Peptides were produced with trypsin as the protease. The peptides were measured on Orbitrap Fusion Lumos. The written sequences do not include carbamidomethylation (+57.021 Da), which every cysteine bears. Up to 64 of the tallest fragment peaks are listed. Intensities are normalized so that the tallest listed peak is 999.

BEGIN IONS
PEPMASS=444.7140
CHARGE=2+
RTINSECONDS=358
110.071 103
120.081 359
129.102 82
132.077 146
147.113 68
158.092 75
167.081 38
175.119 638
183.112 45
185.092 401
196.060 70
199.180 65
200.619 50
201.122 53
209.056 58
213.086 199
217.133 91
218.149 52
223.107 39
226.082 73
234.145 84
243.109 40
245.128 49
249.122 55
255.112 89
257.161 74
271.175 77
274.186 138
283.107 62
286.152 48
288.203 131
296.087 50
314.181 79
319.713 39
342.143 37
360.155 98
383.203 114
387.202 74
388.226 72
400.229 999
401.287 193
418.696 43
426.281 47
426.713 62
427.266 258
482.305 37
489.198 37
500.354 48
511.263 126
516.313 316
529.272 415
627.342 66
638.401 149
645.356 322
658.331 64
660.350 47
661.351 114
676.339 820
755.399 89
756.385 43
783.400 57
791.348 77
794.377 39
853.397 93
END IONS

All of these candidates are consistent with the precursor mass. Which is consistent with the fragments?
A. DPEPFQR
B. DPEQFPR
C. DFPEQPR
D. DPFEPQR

D, which is DPFEPQR. Count of matched b and y ions: 4 for A, 4 for B, 6 for C and 8 for D.

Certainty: high
Interpreted peaks: y1+ = 175.119 | y3+ = 400.229 | y4+ = 529.272 | y5+ = 676.339 | y6++ = 387.202 | b2+ = 213.086 | b3+ = 360.155 | b4+ = 489.198 | y1-NH3+ = 158.092 | y2-NH3+ = 286.152 | y3-NH3+ = 383.203 | y4-H2O+ = 511.263 | y5-H2O+ = 658.331 | b3-H2O+ = 342.143 | a2+ = 185.092 | int PF-CO = 217.133 | int PF = 245.128 | immonium F = 120.081